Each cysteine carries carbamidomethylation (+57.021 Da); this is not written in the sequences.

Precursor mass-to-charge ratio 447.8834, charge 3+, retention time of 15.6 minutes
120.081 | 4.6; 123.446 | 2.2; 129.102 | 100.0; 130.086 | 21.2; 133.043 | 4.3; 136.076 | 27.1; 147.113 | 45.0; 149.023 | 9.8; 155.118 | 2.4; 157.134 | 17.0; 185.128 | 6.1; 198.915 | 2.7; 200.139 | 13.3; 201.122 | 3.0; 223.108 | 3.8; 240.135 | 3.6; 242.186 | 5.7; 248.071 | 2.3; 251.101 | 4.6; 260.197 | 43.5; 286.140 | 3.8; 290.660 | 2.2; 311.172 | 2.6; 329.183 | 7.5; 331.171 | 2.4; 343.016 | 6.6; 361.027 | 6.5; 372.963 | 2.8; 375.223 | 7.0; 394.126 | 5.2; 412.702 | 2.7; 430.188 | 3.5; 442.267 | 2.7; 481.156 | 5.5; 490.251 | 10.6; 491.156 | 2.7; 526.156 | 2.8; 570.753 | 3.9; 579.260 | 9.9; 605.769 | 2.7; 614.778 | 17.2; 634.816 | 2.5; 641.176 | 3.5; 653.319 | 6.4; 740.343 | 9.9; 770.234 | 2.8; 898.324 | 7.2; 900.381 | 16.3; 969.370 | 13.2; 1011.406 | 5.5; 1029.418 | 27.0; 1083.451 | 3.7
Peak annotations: y(1) +K at 147.113, y(2) +I at 260.197, y(3) +D at 375.223, y(4) +D at 490.251, y(5) +Y at 653.319, y(6) +S at 740.343, y(7) +C at 900.381, y(8) +E at 1029.418, y(9) 2+ +K at 579.260, y(10) 2+ +A at 614.778, b(2) +LA at 185.128, b(4) +KE at 442.267, y(1)-H2O at 129.102, y(1)-NH3 at 130.086, y(2)-H2O at 242.186, y(8)-H2O at 1011.406, y(10)-H2O 2+ at 605.769, a(2) at 157.134, int AK at 200.139, int SY-CO at 223.108, int CS at 248.071, int SY at 251.101, int AKE-H2O at 311.172, int AKE at 329.183, int YDD at 394.126, int SYDD at 481.156, int CSYD at 526.156, Imm-C(cam) at 133.043, Imm-Y at 136.076
Interpretation: LAKECSYDDIK [0.99]
Monoisotopic mass: 1340.6282 Da
Precursor mass error: +0.1 ppm
Share of listed intensity explained: 81%
Backbone bonds with an ion: 10 of 10
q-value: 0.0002
Protein: Glyceraldehyde-3-phosphate dehydrogenase (A0A3G2FQ33)
Position in protein: 106-116
Measured neutral mass: 1340.628 Da
Residues whose order the peaks leave open: none

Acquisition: The proteins had been digested by trypsin. The instrument used was Q Exactive HF.